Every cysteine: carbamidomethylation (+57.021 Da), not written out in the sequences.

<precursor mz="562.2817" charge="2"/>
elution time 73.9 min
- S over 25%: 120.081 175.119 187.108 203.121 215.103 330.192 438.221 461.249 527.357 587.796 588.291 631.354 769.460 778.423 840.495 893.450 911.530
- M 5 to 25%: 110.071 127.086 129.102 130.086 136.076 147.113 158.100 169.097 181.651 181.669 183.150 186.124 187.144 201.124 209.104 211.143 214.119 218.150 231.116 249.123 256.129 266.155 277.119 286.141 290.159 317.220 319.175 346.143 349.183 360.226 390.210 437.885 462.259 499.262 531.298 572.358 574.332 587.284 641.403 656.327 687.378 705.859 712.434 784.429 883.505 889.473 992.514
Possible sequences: {"MVDFGLAAGSR": "99%"}
Mods: none | Elemental formula: C48H78N14O15S | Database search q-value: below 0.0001 | Taxon: Mycobacterium tuberculosis | Measured neutral mass: 1122.549 Da | Order not fixed by the main ion series: G9-S10
Marked peaks: imm(F) at 120.081, y1 at 175.119, a2 at 203.121, b2 at 231.116, y3 at 319.175, b3 at 346.143, y4 at 390.210, y9-H2O²⁺ at 438.221, y5 at 461.249, y6 at 574.332, y7 at 631.354, y8 at 778.423, y9 at 893.450, y10 at 992.514

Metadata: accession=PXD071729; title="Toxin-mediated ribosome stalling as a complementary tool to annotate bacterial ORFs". Sample source (organism): Mycobacterium tuberculosis H37Rv. Protein digestion was performed with trypsin. Mass spectrometer used: Orbitrap Eclipse.